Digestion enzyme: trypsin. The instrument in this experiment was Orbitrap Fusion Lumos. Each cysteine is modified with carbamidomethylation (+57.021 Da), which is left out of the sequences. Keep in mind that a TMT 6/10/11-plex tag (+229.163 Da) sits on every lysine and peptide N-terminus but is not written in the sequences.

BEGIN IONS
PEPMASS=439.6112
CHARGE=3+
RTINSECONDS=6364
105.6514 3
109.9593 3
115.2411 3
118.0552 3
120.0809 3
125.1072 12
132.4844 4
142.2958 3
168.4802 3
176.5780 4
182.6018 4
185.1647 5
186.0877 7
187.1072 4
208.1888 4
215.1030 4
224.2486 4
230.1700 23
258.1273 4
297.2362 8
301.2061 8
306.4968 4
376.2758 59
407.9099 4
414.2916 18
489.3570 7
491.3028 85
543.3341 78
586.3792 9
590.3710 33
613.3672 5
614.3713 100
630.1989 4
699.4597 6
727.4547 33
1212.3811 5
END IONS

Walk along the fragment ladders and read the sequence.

The neutral mass calculated from the precursor m/z 439.6112 and charge 3+ is 1315.812 Da.

Stepping through the y ions from the C-terminus, beginning from water plus a proton (19.018):
y1 376.2758: +357.2580 = K(+229.16)
y2 491.3028: +115.0270 = D
y3 590.3710: +99.0682 = V
Final y -> MH+: 726.45 = a gap of unknown composition

We read the b series from the N-terminus, starting from a proton (1.007):
b1 301.2061: +300.1988 = A with the terminal +229.16
b2 414.2916: +113.0855 = L/I
b3 543.3341: +129.0425 = E
b4 614.3713: +71.0372 = A
b5 727.4547: +113.0834 = L/I
End of the b ladder to MH+ - H2O: 571.35 = a gap of unknown composition

ALEALVDK matches; calculated mass 1315.812 Da. Note that the steps do not separate L from I.

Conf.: 0.99
Fragment ions:
376.28 → y1
491.30 → y2
590.37 → y3
301.21 → b1
414.29 → b2
543.33 → b3
614.37 → b4
727.45 → b5
586.38 → a4
699.46 → a5
187.11 → int. VD-CO
215.10 → int. VD
230.17 → intact tag